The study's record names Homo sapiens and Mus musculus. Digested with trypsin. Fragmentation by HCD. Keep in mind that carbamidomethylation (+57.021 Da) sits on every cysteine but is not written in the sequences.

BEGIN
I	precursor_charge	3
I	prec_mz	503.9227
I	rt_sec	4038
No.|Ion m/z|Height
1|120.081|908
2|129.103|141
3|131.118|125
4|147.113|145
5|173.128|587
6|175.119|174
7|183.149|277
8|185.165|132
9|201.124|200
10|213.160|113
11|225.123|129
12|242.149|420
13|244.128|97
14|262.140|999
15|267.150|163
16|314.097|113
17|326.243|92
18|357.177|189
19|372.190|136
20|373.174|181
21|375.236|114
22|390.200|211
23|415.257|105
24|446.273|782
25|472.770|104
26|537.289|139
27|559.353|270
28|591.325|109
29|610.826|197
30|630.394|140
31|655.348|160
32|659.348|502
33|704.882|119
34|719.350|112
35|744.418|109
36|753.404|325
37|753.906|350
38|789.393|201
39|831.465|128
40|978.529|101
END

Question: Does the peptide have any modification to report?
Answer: No, nothing to report.

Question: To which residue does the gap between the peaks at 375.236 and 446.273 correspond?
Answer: It works out to 71.037, which fits alanine (A) (residue mass 71.037).

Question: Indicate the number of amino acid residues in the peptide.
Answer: A total of 14 residues.

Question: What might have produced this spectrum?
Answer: SIDSEFSNAIASIR (high)

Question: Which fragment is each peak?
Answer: 120.081 (immonium F); 446.273 (y4+); 173.128 (a2+); 559.353 (y5+); 201.124 (b2+); 175.119 (y1+); 630.394 (y6+); 831.465 (y8+); 375.236 (y3+); 978.529 (y9+)

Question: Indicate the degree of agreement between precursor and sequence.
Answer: Against the calculated m/z of 503.9230, the error is -0.5 ppm.